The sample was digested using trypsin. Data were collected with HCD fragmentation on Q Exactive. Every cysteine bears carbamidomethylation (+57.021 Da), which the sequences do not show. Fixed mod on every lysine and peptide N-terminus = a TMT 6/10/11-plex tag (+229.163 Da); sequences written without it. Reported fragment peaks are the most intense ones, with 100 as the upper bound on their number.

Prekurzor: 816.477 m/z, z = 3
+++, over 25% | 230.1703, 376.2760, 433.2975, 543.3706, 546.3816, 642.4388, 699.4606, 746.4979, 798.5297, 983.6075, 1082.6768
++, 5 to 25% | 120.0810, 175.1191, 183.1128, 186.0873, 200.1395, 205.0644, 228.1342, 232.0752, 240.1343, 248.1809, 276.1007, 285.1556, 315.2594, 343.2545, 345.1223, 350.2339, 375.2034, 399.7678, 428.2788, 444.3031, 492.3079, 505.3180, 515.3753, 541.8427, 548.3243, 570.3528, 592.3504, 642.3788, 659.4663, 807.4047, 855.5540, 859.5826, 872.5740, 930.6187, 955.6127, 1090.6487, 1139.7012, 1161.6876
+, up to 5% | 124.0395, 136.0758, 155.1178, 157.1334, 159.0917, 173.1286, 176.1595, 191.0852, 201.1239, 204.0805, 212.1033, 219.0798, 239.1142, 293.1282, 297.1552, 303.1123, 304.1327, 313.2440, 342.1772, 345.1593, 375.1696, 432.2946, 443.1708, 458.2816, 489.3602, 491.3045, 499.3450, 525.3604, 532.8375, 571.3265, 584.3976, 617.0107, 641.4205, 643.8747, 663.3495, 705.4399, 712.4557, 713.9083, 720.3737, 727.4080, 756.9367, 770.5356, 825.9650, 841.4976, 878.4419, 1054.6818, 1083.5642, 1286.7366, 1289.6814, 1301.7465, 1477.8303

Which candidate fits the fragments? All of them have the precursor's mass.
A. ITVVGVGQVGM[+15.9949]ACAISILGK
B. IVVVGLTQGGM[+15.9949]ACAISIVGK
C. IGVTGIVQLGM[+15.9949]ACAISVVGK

Chosen: A (ITVVGVGQVGM[+15.9949]ACAISILGK).

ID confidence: 99%
Marked peaks: 173.13: TV-CO internal, 183.11: TV-H2O internal, 186.09: GQ internal, 191.09: M[+15.9949]A-CO internal, 200.14: QV-CO internal, 201.12: TV internal, 204.08: AC-CO internal, 205.06: GM[+15.9949] internal, 219.08: M[+15.9949]A internal, 228.13: QV internal, 230.17: whole tag, 232.08: AC internal, 276.10: GM[+15.9949]A internal, 285.16: VGQ internal, 303.11: ACA internal, 304.13: VGM[+15.9949] internal, 315.26: a1, 342.18: GVGQ internal, 343.25: b1, 345.16: CAI internal, 375.17: VGM[+15.9949]A internal, 376.28: y1, 433.30: y2, 444.30: b2, 515.38: a3, 525.36: b3-H2O, 543.37: b3, 546.38: y3, 642.44: b4, 659.47: y4, 699.46: b5, 746.50: y5, 770.54: a6, 798.53: b6, 855.55: b7, 859.58: y6, 930.62: y7, 955.61: a8, 983.61: b8, 1054.68: a9, 1082.68: b9, 1090.65: y8, 1139.70: b10, 1161.69: y9, 1286.74: b11, 1301.75: y11-CH4SO